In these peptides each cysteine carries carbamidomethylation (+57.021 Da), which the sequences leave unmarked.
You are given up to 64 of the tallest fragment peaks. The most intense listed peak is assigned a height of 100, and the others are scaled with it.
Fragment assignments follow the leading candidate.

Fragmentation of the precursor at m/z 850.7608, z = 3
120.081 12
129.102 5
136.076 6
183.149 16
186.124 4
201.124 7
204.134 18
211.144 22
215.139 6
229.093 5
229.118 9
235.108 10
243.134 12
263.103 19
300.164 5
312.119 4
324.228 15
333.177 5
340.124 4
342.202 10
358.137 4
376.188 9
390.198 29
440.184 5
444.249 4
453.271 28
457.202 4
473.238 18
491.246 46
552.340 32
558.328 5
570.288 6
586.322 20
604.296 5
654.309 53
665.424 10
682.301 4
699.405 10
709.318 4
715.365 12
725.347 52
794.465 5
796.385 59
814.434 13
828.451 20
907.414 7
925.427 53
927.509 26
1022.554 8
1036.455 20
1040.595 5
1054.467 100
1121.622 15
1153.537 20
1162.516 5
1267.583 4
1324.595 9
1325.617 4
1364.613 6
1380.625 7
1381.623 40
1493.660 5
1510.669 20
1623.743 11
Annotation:
204.134	y2
333.177	y3
390.198	y4
491.246	y5
654.309	y6
725.347	y7
796.385	y8
925.427	y9
1054.467	y10
1153.537	y11
1267.583	y12
1324.595	y13
1381.623	y14
1510.669	y15
1623.743	y16
263.103	b2
376.188	b3
473.238	b4
586.322	b5
699.405	b6
828.451	b7
1040.595	b9
129.102	y1-H2O
186.124	y2-H2O
907.414	y9-H2O
1036.455	y10-H2O
235.108	a2
558.328	a5
183.149	int(LP-CO)
201.124	int(DL-CO)
211.144	int(LP)
215.139	int(IE-CO)
229.093	int(GGN)
229.118	int(DL)
243.134	int(IE)
324.228	int(LPI)
342.202	int(IEV)
358.137	int(EGGN)
453.271	int(PIIE)
552.340	int(PIIEV)
665.424	int(PIIEVI)
120.081	immonium F
136.076	immonium Y
Candidates, best first:
- FDLPIIEVIEGGNVEEAAYTGEGK (confidence 0.99)
Formula: C114H176N26O40
Monoisotopic mass: 2549.2537 Da
Matched intensity: 85%
Backbone bonds with an ion: 21 of 23
Protein: Leucine--tRNA ligase (leuS, P67512)
Protein positions: 352-375
Taxon: Staphylococcus aureus
Order taken from the database: F1-D2, G23-K24

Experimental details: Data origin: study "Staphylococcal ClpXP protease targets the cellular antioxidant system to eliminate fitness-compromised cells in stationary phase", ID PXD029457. The analysed material came from Staphylococcus aureus. Enzyme: trypsin. The peptides were measured on Orbitrap Fusion Lumos.